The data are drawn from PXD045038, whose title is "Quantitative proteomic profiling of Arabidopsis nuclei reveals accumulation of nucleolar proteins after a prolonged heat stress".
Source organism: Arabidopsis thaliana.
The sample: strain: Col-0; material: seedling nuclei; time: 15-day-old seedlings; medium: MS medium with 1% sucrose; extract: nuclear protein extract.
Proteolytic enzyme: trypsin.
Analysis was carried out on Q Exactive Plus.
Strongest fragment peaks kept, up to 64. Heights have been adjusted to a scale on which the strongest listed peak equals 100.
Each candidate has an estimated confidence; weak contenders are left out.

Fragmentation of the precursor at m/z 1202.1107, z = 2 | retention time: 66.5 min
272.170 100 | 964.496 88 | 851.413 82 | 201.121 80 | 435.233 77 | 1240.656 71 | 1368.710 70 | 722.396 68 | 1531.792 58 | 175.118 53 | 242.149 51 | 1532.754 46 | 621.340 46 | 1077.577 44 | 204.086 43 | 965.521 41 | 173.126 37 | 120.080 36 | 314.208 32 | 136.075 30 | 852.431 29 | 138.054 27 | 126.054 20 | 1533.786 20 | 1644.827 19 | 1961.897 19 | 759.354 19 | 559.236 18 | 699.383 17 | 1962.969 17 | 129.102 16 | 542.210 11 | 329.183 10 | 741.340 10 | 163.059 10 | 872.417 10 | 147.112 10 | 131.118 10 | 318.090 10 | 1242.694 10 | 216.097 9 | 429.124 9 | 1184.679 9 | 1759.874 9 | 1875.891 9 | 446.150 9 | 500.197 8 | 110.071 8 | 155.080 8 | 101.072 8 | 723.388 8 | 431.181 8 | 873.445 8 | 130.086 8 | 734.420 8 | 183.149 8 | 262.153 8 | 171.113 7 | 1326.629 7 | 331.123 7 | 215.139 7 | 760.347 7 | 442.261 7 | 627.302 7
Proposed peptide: SLLQSDDLYQYILETSVYPR
How sure: 99%
Modified residues: none
Elemental formula: C109H167N25O36
Calculated monoisotopic mass: 2402.2006 Da
Species: Arabidopsis thaliana
Precursor neutral mass: 2402.207 Da
Ion assignments: 175.118 = y1 | 272.170 = y2 | 435.233 = y3 | 621.340 = y5 | 722.396 = y6 | 851.413 = y7 | 964.496 = y8 | 1077.577 = y9 | 1240.656 = y10 | 1368.710 = y11 | 1531.792 = y12 | 1759.874 = y14 | 201.121 = b2 | 314.208 = b3 | 442.261 = b4 | 759.354 = b7 | 1326.629 = b11 | 627.302 = b6-17 | 741.340 = b7-18 | 173.126 = a2 | 216.097 = int QS | 242.149 = int LQ | 318.090 = int SDD | 329.183 = int LQS | 331.123 = int QSD | 446.150 = int QSDD | 101.072 = imm. Q | 136.075 = imm. Y